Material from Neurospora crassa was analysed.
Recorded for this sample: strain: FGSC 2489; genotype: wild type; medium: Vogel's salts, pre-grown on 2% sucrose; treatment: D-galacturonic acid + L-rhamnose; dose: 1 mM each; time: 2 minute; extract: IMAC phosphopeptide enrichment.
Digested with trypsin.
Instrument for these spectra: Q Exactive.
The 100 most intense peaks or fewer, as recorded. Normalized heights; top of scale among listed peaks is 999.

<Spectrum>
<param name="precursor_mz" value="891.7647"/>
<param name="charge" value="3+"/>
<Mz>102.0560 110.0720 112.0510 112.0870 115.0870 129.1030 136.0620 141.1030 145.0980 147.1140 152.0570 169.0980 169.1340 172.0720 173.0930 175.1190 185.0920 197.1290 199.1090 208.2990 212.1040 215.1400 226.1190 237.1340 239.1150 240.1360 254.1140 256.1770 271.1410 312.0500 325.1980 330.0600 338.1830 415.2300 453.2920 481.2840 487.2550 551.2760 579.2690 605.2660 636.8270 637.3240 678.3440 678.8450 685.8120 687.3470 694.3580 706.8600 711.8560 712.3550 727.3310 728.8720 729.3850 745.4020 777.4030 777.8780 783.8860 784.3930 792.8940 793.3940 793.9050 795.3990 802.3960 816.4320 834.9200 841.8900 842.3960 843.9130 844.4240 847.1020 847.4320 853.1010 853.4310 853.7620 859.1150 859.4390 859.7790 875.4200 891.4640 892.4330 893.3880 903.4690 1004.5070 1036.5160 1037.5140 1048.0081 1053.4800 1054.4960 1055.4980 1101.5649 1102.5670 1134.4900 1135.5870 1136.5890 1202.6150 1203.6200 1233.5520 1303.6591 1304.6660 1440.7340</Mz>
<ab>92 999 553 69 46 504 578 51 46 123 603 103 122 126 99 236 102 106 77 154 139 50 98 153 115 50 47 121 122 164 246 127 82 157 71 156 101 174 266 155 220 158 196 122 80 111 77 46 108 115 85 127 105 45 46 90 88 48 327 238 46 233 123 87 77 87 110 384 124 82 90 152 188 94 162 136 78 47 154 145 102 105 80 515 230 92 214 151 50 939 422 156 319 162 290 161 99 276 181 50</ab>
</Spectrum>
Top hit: RVS[+79.9663]GVPAGAGSDVHTTPTSASNLQQR
Confidence: 0.99
Modified residues: phosphorylation on S3 | Elemental formula: C106H178N37O42P | Theoretical neutral mass: 2672.2668 Da | Intensity explained: 50% | Bond coverage: 13 of 25 | Taxon: Neurospora crassa | Order not fixed by the main ion series: R1-V2, S3-V5, P6-A9, G10-D12, S21-Q25
Peak assignments: y1 = 175.1190 | y6 = 745.4020 | y7 = 816.4320 | y8 = 903.4690 | y9 = 1004.5070 | y10 = 1101.5649 | y10(2+) = 551.2760 | y11 = 1202.6150 | y12 = 1303.6591 | y13 = 1440.7340 | y21(2+) = 1048.0081 | b2 = 256.1770 | b5 = 579.2690 | b9 = 875.4200 | b12 = 1134.4900 | b13 = 1233.5520 | b14(2+) = 685.8120 | y13-18(2+) = 711.8560 | y13-17(2+) = 712.3550 | b3-98 = 325.1980 | b5-98 = 481.2840 | b12-98 = 1036.5160 | b13-98 = 1135.5870 | b14-98(2+) = 636.8270 | b15-98(2+) = 687.3470 | b15-18(2+) = 727.3310 | prec-98(3+) = 859.1150 | PA-28 internal = 141.1030 | PA internal = 169.0980 | VP-28 internal = 169.1340 | VP internal = 197.1290 | TP internal = 199.1090 | PAG internal = 226.1190 | VH internal = 237.1340 | HT internal = 239.1150 | VHT internal = 338.1830 | immonium H = 110.0720 | immonium R-17 = 112.0870 | b14-98(2+)+i = 637.3240 | b12-98+i = 1037.5140 | y10+i = 1102.5670 | b13-98+i = 1136.5890 | y11+i = 1203.6200 | y12+i = 1304.6660